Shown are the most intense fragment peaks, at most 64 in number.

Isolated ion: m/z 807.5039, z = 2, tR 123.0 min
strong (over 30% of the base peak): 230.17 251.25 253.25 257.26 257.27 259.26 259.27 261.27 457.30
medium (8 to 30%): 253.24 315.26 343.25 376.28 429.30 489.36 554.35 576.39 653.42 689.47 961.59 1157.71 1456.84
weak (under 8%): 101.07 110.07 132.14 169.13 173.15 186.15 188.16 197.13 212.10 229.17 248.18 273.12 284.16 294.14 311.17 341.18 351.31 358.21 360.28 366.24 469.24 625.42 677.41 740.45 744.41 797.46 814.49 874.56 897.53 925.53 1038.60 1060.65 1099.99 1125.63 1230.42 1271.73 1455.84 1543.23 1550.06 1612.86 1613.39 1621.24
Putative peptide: (tmt)-LNPVSGQISLK(tmt)
Probability correct: 0.99
Mods: a TMT 6/10/11-plex tag on the N-terminus and a TMT 6/10/11-plex tag on K11
Organism: Mytilus galloprovincialis
Observed mass: 1612.993 Da
Residues whose order the peaks leave open: none
Explained peaks:
mz,ion
101.07,imm(Q)
230.17,cleaved tag
273.12,internal-SGQ
284.16,internal-PVS
311.17,internal-NPV
315.26,a1
341.18,internal-PVSG
343.25,b1
376.28,y1
429.30,a2
457.30,b2
469.24,internal-PVSGQ
489.36,y2
554.35,b3
576.39,y3
625.42,a4
653.42,b4
689.47,y4
740.45,b5
797.46,b6
874.56,y6
897.53,a7
925.53,b7
961.59,y7
1038.60,b8
1060.65,y8
1125.63,b9
1157.71,y9
1271.73,y10

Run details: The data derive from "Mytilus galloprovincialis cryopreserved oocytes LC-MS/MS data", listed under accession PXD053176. Organism of origin: Mytilus galloprovincialis. The sample: material: oocytes; multiplexed conditions: seawater control, DMSO 1.5 M, ethylene glycol 1.5 M, each cryoprotectant with flash freezing or monitored slow freezing; fraction: 8. Proteolysis was carried out with trypsin. Measured on LTQ Orbitrap Elite.